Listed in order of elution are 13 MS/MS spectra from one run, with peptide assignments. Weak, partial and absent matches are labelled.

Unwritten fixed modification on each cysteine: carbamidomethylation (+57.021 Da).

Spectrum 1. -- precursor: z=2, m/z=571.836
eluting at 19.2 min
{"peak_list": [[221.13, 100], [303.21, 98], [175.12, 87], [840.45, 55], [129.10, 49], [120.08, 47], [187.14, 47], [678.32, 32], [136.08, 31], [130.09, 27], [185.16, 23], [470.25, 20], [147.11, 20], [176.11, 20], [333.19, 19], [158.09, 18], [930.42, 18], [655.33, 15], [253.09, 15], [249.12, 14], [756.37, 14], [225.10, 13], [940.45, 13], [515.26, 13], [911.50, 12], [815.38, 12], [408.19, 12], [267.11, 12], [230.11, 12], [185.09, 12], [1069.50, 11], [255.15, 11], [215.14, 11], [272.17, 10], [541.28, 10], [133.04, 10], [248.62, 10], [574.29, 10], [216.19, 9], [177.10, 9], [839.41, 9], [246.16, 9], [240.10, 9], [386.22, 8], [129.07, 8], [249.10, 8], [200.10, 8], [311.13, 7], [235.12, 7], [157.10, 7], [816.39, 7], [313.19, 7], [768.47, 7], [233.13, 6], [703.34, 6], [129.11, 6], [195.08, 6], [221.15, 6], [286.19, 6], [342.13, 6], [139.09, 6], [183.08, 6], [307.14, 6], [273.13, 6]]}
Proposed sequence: TLGSLRPDKR
Confidence: uncertain, 45%
Fragment assignments: 129.11 -> imm(R); 158.09 -> y1-NH3; 175.12 -> y1; 187.14 -> a2; 215.14 -> b2; 286.19 -> y2-NH3; 303.21 -> y2; 840.45 -> b8; 911.50 -> y8-NH3
Further peaks fit a co-eluting peptide: TFTTQETM[Oxidation]TNAHSAR [z=3] - 246.16 -> y2; 249.12 -> b2; 333.19 -> y3; 470.25 -> y4; 541.28 -> y5; 655.33 -> y6; 756.37 -> y7

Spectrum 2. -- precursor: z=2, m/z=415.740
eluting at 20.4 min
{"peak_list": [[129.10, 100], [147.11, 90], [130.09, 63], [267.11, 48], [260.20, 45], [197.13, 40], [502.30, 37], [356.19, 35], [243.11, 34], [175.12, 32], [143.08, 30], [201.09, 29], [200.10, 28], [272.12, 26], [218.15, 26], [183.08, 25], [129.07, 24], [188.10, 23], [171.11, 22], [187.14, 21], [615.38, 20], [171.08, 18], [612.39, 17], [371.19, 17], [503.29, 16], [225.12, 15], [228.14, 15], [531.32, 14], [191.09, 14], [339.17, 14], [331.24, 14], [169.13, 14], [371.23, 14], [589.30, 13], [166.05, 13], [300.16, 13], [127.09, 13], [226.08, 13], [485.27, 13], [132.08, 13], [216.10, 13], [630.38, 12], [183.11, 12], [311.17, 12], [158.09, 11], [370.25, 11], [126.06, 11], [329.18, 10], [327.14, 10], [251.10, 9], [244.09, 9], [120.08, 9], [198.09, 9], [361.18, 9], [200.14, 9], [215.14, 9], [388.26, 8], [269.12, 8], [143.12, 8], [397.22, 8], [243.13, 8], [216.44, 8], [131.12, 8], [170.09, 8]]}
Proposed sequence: NTLNQIK
Confidence: favoured, 80%
Fragment assignments: 129.10 -> y1-H2O; 130.09 -> y1-NH3; 147.11 -> y1; 188.10 -> a2; 198.09 -> b2-H2O; 216.10 -> b2; 260.20 -> y2; 311.17 -> b3-H2O; 329.18 -> b3; 356.19 -> LNQ internal; 370.25 -> y3-H2O; 371.23 -> y3-NH3; 388.26 -> y3; 485.27 -> y4-NH3; 502.30 -> y4; 615.38 -> y5

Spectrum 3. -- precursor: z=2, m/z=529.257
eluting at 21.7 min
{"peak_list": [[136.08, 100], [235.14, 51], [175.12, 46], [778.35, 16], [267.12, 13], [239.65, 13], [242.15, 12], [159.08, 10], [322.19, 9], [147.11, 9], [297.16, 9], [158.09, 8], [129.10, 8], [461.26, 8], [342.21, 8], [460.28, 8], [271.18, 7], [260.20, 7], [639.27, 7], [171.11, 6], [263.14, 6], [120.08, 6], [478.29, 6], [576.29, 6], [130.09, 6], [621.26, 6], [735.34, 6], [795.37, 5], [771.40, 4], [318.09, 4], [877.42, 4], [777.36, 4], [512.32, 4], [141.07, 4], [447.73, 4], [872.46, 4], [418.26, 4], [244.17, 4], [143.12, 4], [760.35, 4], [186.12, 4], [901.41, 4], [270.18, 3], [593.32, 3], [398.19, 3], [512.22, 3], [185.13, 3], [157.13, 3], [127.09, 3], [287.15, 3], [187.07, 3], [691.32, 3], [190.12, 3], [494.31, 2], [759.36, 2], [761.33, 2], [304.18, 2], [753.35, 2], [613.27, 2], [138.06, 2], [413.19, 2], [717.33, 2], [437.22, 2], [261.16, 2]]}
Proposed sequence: YVSDDFRR
Confidence: favoured, 75%
Fragment assignments: 120.08 -> imm(F); 136.08 -> imm(Y); 158.09 -> y1-NH3; 175.12 -> y1; 235.14 -> a2; 263.14 -> b2; 297.16 -> y4^2; 304.18 -> FR internal; 318.09 -> SDD internal; 398.19 -> y6^2; 447.73 -> y7^2; 460.28 -> y3-H2O; 461.26 -> y3-NH3; 478.29 -> y3; 576.29 -> y4-NH3; 593.32 -> y4; 691.32 -> y5-NH3; 777.36 -> y6-H2O; 778.35 -> y6-NH3; 795.37 -> y6; 877.42 -> y7-NH3

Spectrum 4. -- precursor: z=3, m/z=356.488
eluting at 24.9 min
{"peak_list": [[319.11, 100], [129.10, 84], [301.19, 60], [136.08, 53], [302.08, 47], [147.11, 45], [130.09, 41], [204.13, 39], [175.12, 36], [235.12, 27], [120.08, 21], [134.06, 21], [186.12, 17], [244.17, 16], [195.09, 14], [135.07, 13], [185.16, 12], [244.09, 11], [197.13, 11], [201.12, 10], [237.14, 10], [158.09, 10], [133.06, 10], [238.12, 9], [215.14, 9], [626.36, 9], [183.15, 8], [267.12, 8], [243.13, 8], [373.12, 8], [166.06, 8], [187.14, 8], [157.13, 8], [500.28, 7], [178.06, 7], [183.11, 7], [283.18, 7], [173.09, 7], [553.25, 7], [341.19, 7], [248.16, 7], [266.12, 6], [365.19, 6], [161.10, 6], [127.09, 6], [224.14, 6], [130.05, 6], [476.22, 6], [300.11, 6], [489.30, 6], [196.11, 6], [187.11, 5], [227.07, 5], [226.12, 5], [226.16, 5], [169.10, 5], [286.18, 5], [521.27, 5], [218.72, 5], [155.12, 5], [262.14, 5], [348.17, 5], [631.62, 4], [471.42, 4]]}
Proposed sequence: no peptide assigned

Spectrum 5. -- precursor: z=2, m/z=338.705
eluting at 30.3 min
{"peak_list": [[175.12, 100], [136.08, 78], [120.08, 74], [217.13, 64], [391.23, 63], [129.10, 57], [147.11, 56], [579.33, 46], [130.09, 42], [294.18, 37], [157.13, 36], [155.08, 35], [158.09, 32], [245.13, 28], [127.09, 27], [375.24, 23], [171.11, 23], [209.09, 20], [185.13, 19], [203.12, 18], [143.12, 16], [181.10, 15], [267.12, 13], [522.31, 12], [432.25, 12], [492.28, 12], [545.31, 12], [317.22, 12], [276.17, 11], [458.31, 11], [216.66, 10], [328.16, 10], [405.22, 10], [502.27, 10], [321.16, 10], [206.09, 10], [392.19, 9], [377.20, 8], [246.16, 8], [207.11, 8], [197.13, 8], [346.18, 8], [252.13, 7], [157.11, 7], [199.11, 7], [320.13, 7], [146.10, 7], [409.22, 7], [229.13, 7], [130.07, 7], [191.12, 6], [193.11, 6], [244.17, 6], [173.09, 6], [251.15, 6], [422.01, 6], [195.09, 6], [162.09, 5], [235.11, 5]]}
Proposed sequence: no peptide assigned

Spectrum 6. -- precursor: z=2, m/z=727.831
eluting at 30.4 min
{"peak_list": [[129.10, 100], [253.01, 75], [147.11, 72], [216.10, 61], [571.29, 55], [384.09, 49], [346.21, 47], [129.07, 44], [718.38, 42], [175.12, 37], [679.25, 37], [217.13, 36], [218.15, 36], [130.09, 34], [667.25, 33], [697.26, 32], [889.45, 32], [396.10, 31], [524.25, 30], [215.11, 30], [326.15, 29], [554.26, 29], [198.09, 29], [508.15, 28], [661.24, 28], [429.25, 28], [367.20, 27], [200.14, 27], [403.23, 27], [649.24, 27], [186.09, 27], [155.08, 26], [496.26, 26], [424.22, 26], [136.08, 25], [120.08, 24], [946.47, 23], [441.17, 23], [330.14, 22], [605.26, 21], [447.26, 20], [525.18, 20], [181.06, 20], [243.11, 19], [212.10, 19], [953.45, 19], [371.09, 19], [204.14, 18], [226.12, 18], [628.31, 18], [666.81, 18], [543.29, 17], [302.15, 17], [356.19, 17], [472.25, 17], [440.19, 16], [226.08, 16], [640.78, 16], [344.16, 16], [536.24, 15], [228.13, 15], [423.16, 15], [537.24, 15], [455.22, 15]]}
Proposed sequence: unidentified

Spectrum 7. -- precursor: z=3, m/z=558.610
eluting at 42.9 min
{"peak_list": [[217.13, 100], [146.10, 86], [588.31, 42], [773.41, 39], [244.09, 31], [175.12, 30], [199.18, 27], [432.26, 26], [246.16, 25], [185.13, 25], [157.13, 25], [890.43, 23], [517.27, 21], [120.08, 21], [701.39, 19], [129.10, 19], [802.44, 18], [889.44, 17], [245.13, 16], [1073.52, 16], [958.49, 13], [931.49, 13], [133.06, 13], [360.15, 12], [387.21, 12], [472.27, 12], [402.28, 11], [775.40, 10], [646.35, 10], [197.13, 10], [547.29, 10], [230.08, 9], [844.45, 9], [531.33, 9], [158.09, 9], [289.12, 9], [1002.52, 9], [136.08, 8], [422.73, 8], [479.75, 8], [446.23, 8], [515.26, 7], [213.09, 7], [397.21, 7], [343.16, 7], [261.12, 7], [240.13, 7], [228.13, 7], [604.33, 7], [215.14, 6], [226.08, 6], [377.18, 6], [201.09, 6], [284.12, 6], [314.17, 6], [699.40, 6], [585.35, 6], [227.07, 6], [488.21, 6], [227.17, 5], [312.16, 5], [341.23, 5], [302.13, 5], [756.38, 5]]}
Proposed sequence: not identified
Several fragments fit a peptide of similar m/z: LAETLAAAEAR [z=2] - 175.12 -> y1; 185.13 -> b2; 246.16 -> y2; 314.17 -> b3; 446.23 -> y4; 517.27 -> y5; 588.31 -> y6; 701.39 -> y7; 802.44 -> y8; 931.49 -> y9; 1002.52 -> y10

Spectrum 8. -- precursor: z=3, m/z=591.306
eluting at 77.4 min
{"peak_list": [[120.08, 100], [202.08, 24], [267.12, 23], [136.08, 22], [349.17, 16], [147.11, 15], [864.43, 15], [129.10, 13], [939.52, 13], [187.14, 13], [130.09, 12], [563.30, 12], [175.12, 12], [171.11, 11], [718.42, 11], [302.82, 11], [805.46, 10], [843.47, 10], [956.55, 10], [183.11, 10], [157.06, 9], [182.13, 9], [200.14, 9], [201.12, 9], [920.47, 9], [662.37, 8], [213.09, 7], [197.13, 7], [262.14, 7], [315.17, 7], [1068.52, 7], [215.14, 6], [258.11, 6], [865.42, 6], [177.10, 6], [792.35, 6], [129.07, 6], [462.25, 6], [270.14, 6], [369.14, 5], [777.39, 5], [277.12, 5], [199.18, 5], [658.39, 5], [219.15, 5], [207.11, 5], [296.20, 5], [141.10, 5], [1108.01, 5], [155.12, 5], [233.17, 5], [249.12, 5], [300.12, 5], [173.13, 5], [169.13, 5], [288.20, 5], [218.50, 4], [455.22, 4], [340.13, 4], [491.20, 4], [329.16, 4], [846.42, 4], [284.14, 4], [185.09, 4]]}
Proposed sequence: none found
Several fragments fit a peptide of similar m/z: LGFSDVTLSDK [z=2] - 147.11 -> y1; 171.11 -> b2; 262.14 -> y2; 349.17 -> y3; 462.25 -> y4; 563.30 -> y5; 662.37 -> y6; 864.43 -> y8; 920.47 -> b9; 1068.52 -> y10

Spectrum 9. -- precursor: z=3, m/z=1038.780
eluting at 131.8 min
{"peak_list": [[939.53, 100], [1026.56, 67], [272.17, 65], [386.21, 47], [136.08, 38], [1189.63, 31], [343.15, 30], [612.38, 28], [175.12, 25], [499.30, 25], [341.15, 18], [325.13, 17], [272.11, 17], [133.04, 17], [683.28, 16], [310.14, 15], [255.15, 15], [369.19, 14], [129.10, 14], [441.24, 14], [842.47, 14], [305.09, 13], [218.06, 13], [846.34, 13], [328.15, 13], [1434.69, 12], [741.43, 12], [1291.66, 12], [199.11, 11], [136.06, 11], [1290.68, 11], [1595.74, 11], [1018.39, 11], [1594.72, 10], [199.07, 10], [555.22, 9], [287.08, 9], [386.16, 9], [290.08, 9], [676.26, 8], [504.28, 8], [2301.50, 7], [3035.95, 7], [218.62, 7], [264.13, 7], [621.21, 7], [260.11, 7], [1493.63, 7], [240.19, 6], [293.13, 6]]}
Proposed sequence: none found

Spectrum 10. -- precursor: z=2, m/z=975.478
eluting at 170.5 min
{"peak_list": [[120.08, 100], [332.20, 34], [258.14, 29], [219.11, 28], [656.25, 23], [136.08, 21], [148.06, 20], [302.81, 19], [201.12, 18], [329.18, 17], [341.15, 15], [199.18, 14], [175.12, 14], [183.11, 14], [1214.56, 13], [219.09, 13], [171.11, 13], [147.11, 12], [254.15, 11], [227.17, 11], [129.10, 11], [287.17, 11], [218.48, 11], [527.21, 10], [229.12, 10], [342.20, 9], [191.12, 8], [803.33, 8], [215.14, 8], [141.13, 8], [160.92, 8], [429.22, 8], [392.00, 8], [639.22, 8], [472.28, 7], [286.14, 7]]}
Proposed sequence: unidentified

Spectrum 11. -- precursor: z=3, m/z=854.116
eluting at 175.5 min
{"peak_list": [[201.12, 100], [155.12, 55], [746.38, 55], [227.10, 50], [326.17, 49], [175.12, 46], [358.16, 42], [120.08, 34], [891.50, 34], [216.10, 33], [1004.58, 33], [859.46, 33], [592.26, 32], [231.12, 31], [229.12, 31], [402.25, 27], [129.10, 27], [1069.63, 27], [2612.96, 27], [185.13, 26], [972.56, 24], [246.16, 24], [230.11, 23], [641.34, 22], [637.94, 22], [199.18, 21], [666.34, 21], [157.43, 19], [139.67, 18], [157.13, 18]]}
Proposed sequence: DIEYAIINQLSQAEIISQEINR
Confidence: probable, 90%
Fragment assignments: 157.13 -> AI-CO internal; 175.12 -> y1; 185.13 -> AI internal; 201.12 -> a2; 216.10 -> SQ internal; 229.12 -> b2; 358.16 -> b3; 402.25 -> y3; 592.26 -> b5; 641.34 -> y5-H2O; 746.38 -> y6; 859.46 -> y7; 972.56 -> y8

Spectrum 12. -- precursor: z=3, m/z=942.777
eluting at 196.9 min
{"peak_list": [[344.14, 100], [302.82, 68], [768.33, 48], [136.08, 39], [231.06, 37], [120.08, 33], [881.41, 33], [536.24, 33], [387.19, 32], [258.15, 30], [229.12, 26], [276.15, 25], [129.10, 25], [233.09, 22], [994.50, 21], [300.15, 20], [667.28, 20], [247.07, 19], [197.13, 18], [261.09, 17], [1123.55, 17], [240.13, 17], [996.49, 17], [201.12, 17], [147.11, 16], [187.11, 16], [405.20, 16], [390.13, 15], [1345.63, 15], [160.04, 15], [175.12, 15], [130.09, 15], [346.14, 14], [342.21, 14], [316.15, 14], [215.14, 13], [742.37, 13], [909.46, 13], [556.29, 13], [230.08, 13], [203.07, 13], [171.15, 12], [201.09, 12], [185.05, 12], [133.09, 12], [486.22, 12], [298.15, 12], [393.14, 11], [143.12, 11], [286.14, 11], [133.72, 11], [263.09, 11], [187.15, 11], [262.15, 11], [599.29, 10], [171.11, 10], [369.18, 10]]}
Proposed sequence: unassigned

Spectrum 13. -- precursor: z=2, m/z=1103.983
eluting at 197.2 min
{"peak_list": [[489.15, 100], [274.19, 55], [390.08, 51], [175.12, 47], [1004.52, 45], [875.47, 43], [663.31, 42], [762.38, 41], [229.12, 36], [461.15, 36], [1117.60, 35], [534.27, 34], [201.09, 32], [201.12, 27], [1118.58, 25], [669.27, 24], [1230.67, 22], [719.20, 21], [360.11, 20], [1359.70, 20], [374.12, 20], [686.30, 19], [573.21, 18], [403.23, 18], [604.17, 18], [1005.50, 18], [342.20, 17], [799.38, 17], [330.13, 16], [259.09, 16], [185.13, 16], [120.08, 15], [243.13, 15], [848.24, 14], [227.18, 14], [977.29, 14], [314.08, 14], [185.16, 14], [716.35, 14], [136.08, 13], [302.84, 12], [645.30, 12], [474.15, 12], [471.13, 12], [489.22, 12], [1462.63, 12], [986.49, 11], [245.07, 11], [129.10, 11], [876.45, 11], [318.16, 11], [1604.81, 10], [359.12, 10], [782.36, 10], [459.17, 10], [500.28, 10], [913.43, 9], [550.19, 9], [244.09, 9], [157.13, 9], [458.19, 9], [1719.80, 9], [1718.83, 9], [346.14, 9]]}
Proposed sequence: unassigned

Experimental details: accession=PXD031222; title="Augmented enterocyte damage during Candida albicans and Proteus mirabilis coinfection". Species in the dataset: Candida albicans and Proteus mirabilis HI4320. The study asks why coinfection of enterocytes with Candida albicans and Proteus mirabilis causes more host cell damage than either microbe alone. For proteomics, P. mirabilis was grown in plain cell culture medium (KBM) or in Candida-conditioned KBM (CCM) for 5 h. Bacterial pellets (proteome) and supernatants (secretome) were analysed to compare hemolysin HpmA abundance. The protein sample was treated with trypsin for digestion. MS instrument: Q Exactive HF.